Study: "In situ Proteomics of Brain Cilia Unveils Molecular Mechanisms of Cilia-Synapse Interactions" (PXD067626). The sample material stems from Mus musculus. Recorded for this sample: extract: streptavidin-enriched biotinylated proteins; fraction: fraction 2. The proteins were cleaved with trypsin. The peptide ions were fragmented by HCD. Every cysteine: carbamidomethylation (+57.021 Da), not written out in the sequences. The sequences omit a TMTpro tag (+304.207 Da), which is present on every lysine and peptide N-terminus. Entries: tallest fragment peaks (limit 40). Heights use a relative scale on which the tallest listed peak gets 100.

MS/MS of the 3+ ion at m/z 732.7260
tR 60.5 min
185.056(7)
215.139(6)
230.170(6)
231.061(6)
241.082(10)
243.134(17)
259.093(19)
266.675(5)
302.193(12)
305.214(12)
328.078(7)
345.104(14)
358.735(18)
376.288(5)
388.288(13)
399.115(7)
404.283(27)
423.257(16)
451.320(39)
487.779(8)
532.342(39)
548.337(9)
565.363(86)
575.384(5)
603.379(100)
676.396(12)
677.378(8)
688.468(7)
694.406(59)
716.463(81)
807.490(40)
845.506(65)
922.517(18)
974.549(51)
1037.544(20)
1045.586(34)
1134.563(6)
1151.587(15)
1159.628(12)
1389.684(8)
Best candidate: VQALEEANN[Deamidated]DLENK
Confidence: 98%
Mass error: -0.2 ppm; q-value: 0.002; Species: Homo sapiens
Annotation:
451.320 y1
565.363 y2
694.406 y3
807.490 y4
922.517 y5
1037.544 y6
1151.587 y7
404.283 b1
532.342 b2
603.379 b3
716.463 b4
845.506 b5
974.549 b6
1045.586 b7
1159.628 b8
1389.684 b10
548.337 y2-NH3
676.396 y3-H2O
677.378 y3-NH3
1134.563 y7-NH3
376.288 a1
575.384 a3
688.468 a4
215.139 internal LE-CO
231.061 internal N[Deamidated]D
241.082 internal EE-H2O
243.134 internal LE
259.093 internal EE
345.104 internal NN[Deamidated]D
305.214 whole tag